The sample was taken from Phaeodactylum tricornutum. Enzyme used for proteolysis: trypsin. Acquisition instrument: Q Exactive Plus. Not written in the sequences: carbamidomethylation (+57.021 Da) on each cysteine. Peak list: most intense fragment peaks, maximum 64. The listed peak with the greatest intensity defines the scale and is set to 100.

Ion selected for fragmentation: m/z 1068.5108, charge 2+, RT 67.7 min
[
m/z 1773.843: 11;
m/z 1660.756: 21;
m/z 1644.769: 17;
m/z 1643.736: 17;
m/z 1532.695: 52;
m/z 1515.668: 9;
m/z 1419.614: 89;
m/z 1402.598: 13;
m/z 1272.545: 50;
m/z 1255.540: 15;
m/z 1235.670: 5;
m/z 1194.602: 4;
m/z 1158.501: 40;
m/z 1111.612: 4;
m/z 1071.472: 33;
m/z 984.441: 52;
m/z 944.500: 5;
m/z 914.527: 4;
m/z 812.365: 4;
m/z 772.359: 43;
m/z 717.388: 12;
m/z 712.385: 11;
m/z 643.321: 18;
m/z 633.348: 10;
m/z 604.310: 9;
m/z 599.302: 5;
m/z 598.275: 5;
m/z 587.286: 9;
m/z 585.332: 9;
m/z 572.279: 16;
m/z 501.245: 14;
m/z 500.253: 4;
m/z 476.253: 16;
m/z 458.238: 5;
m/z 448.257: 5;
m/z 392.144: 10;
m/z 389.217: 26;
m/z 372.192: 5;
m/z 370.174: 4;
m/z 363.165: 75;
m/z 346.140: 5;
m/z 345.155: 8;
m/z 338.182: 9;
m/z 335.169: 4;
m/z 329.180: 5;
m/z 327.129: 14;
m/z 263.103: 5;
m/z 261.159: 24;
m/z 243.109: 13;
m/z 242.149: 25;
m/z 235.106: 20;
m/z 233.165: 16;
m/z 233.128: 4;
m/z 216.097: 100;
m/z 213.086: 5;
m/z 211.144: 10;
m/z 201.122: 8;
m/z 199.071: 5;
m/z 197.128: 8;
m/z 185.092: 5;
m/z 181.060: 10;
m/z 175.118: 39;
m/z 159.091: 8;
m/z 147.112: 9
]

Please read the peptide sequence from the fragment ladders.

Precursor: m/z 1068.5108; charge: 2+; neutral mass: 2135.007 Da.

Reading the y ions from the C-terminus, with water plus a proton (19.018) as the start:
y1 175.118: +156.100 = R
y2 338.182: +163.064 = Y
y3 501.245: +163.063 = Y
y4 572.279: +71.034 = A
y5 643.321: +71.042 = A
y6 772.359: +129.038 = E
y8 984.441: +212.082 = possibly D + P (order not shown)
y9 1071.472: +87.031 = S
y10 1158.501: +87.029 = S
y11 1272.545: +114.044 = N
y12 1419.614: +147.069 = F
y13 1532.695: +113.081 = L/I
y14 1660.756: +128.061 = Q
y15 1773.843: +113.087 = L/I
Remainder from the last y ion to MH+: 362.17 = a stretch that the mass alone does not identify

Reading the b ions from the N-terminus, with a proton (1.007) as the start:
b2 216.097: +215.090 = possibly N + T, or Q + S (order not shown)
b3 363.165: +147.068 = F
b4 476.253: +113.088 = L/I
b5 604.310: +128.057 = Q
b6 717.388: +113.078 = L/I

These steps get as far as <215.090>FLQLFNSS<212.082>EAAYYR, leaving the gaps open. Read L as L or I.

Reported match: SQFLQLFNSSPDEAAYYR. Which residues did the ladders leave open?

The gap of 215.090 is SQ, calculated 215.091.
The gap of 212.082 is PD, calculated 212.080.
The peptide's calculated mass is 2134.996 Da.

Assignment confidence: 0.99
Peak labels: 175.118 (y1) | 338.182 (y2) | 501.245 (y3) | 572.279 (y4) | 643.321 (y5) | 772.359 (y6) | 984.441 (y8) | 1071.472 (y9) | 1158.501 (y10) | 1272.545 (y11) | 1419.614 (y12) | 1532.695 (y13) | 1660.756 (y14) | 1773.843 (y15) | 216.097 (b2) | 363.165 (b3) | 476.253 (b4) | 604.310 (b5) | 717.388 (b6) | 1402.598 (y12-NH3) | 1515.668 (y13-NH3) | 1643.736 (y14-NH3) | 199.071 (b2-NH3) | 345.155 (b3-H2O) | 346.140 (b3-NH3) | 458.238 (b4-H2O) | 587.286 (b5-NH3) | 335.169 (a3) | 448.257 (a4) | 185.092 (SP internal) | 213.086 (PD internal) | 233.165 (FL-CO internal) | 235.106 (AY internal) | 242.149 (LQ internal) | 261.159 (FL internal) | 389.217 (QFL internal)